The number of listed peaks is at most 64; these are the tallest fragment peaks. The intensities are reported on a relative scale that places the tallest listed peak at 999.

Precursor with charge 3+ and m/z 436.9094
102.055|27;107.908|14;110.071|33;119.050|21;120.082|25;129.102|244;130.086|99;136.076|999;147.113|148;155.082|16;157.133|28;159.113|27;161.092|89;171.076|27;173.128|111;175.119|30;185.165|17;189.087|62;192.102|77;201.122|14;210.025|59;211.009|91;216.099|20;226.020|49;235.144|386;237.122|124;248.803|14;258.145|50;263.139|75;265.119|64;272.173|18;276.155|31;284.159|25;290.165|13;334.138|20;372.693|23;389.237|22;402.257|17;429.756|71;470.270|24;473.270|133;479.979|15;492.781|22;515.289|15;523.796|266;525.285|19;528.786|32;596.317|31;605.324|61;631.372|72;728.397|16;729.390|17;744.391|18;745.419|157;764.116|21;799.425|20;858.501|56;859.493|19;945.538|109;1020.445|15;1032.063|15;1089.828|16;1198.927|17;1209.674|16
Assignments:
immonium E: 102.055
y1-H2O: 129.102
y1-NH3: 130.086
immonium Y: 136.076
y1: 147.113
internal TS-CO: 161.092
internal TS-H2O: 171.076
internal SL-CO: 173.128
internal TS: 189.087
internal SL: 201.122
a2: 235.144
internal YT-CO: 237.122
y2-H2O: 258.145
b2: 263.139
internal YT: 265.119
y2: 276.155
y3: 389.237
y7++: 429.756
internal LNNK: 470.270
y8++: 473.270
y9-NH3++: 515.289
y9++: 523.796
y10-H2O++: 596.317
y10++: 605.324
y5: 631.372
y6-NH3: 728.397
y6: 745.419
y7: 858.501
y8: 945.538
Rank 1: VYTSLNNKLEK
Confidence in the match: 99%
Competing matches: nothing close
PTMs: none | Chemical formula: C58H97N15O19 | Precursor error: -1.6 ppm | Matched intensity: 80% | Organism: Mus musculus | Residues whose order the peaks leave open: N7-K8

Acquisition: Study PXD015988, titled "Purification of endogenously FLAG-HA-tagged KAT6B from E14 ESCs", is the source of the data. Species sampled: Mus musculus. Digestion of the proteins employed trypsin. Instrument = Orbitrap Fusion Lumos; fragmentation = HCD.